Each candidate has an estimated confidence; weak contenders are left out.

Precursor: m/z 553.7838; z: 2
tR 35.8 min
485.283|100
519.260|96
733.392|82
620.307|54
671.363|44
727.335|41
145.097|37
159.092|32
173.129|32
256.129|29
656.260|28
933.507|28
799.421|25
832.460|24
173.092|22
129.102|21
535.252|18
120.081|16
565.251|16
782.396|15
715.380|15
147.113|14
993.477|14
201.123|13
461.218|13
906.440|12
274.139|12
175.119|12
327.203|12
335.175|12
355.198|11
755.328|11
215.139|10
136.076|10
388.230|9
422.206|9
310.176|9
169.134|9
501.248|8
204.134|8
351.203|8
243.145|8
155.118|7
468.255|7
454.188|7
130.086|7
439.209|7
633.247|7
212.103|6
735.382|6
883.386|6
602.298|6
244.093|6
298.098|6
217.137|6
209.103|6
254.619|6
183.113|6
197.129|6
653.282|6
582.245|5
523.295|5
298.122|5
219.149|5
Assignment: ISGNAENVFR [fairly high, 90%]
Formula: C47H75N15O16
Calculated monoisotopic mass: 1105.5516 Da
Mass error: +1.3 ppm
Share of listed intensity explained: 10%
Bonds covered: 4 of 9
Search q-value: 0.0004
From protein: Holo-[acyl-carrier-protein] synthase (acpS, A0A0B7GWP4)
Position in protein: 87-96
Order not shown by the fragments: G3-N4, A5-F9
Assigned peaks:
485.283|100 [?]
519.260|96 [?]
733.392|82 [?]
620.307|54 [?]
671.363|44 [?]
727.335|41 [?]
145.097|37 [?]
159.092|32 [?]
173.129|32 [a2]
256.129|29 [?]
656.260|28 [?]
933.507|28 [?]
799.421|25 [?]
832.460|24 [?]
173.092|22 [?]
129.102|21 [?]
535.252|18 [?]
120.081|16 [imm. F]
565.251|16 [?]
782.396|15 [?]
715.380|15 [?]
147.113|14 [?]
993.477|14 [y9]
201.123|13 [b2]
461.218|13 [?]
906.440|12 [y8]
274.139|12 [?]
175.119|12 [y1]
327.203|12 [?]
335.175|12 [?]
355.198|11 [?]
755.328|11 [?]
215.139|10 [?]
136.076|10 [?]
388.230|9 [?]
422.206|9 [?]
310.176|9 [?]
169.134|9 [?]
501.248|8 [?]
204.134|8 [?]
351.203|8 [?]
243.145|8 [?]
155.118|7 [?]
468.255|7 [?]
454.188|7 [?]
130.086|7 [?]
439.209|7 [?]
633.247|7 [?]
212.103|6 [?]
735.382|6 [y6]
883.386|6 [?]
602.298|6 [?]
244.093|6 [?]
298.098|6 [?]
217.137|6 [?]
209.103|6 [?]
254.619|6 [?]
183.113|6 [b2-H2O]
197.129|6 [?]
653.282|6 [?]
582.245|5 [?]
523.295|5 [?]
298.122|5 [?]
219.149|5 [?]
Another precursor seems to contribute: TATVLTPSMGK, charge 2, m/z 553.30; its peaks: y1 147.11, b2 173.09, y2 204.13, b3 274.14, y3 335.18, y4 422.21, y5 519.26, y6 620.31, y7 733.39, y8 832.46, y9 933.51

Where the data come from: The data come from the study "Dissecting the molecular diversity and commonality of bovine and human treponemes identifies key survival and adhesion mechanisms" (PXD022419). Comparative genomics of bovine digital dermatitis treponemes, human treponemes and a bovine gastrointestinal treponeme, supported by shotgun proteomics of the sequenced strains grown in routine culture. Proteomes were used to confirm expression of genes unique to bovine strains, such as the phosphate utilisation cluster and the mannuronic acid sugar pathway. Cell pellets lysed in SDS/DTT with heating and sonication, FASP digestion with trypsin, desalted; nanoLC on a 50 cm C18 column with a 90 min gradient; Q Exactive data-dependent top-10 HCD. Proteolysis was carried out with trypsin. Instrument used: Q Exactive.